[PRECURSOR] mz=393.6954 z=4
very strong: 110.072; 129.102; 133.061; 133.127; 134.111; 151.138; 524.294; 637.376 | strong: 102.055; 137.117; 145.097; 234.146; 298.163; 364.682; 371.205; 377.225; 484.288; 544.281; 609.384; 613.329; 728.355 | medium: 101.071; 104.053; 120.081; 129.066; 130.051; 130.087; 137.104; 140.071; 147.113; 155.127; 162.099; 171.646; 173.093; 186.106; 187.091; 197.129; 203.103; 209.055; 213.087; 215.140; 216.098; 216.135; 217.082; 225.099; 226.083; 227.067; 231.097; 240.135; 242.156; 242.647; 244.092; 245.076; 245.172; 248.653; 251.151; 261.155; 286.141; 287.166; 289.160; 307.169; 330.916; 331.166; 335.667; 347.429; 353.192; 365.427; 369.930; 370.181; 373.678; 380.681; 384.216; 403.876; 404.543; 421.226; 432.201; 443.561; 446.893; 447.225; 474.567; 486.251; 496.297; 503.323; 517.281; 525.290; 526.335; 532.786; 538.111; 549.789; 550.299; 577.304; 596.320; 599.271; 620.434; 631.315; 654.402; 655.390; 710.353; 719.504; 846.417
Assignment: DQTEKEIDEIHSK, very strong, 99%
Mods: none
Formula: C65H106N18O27
Monoisotopic mass: 1570.7475 Da
Error: +3.2 ppm
Share of listed intensity explained: 35%
Backbone bonds with an ion: 10 of 12
Organism: Homo sapiens
Precursor neutral mass: 1570.752 Da
Residues the ladder does not order: T3-E4, K5-E6
Annotation: 101.071 Imm-Q, 102.055 Imm-E, 110.072 Imm-H, 129.102 y1-H2O+, 130.087 y1-NH3+, 147.113 y1+, 162.099 y4+++, 186.106 y3++, 216.098 a2+, 216.135 y2-H2O+, 226.083 b2-H2O+, 227.067 b2-NH3+, 234.146 y2+, 242.647 y4++, 244.092 b2+, 298.163 y5-H2O++, 307.169 y5++, 353.192 y3-H2O+, 364.682 y6++, 371.205 y3+, 421.226 y7++, 443.561 y11+++, 484.288 y4+, 486.251 y12+++, 549.789 y9++, 613.329 y5+, 710.353 y6-H2O+, 728.355 y6+

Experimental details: Sample: Homo sapiens. Conditions of this sample: extract: whole proteome; method: triplex SILAC (light/medium/heavy), basic reversed-phase fractionation, Q Exactive; silac mix: light DMSO, medium lenalidomide 1 uM, heavy lenalidomide 10 uM; fraction: 04. Proteins were digested with trypsin. The method of fragmentation was HCD.